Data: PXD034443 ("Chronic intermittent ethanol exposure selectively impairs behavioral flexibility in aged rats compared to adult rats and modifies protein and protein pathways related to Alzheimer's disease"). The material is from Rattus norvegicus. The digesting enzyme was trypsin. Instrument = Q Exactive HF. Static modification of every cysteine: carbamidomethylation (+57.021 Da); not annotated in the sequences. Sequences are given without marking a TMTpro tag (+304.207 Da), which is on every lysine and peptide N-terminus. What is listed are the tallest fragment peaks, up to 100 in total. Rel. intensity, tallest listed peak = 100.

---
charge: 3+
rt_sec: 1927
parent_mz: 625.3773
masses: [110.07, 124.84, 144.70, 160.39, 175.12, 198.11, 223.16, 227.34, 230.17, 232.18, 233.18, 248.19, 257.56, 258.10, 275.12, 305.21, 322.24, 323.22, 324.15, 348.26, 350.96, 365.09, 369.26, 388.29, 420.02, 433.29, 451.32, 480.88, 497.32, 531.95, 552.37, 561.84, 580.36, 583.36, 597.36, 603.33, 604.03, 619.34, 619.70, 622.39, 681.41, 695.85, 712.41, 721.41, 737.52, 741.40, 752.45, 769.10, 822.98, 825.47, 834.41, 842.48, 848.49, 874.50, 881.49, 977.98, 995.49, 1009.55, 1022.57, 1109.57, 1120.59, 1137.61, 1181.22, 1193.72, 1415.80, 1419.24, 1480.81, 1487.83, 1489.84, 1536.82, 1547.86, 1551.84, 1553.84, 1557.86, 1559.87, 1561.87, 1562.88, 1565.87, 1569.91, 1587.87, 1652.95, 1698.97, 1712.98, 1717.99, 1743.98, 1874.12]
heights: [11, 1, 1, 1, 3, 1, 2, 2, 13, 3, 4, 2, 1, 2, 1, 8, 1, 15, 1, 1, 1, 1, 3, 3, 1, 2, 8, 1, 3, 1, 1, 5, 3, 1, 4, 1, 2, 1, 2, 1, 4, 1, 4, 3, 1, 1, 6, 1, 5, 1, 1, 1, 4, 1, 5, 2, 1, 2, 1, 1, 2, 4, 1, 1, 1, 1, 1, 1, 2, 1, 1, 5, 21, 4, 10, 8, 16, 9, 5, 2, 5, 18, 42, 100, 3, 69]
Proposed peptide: KQQEATEK
Probability correct: 90%
Runners-up: nothing close
PTMs: only the fixed ones | Molecular formula: C63[13C]21H143N15[15N]6O25 | Precursor mass error: +0.5 ppm | Share of listed intensity explained: 27% | Cleavages seen: 7 of 7 | Protein's organism: Rattus norvegicus | Measured neutral mass: 1873.110 Da
Fragment matches: y1+ at 451.32, y2+ at 580.36, y3+ at 681.41, y4+ at 752.45, y5+ at 881.49, y6+ at 1009.55, y7+ at 1137.61, b1+ at 737.52, b1++ at 369.26, b2++ at 433.29, b3++ at 497.32, b4++ at 561.84, b5+ at 1193.72, b5++ at 597.36, b7++ at 712.41, prec-NH3+++ at 619.70, prec+ at 1874.12, cleaved tag at 305.21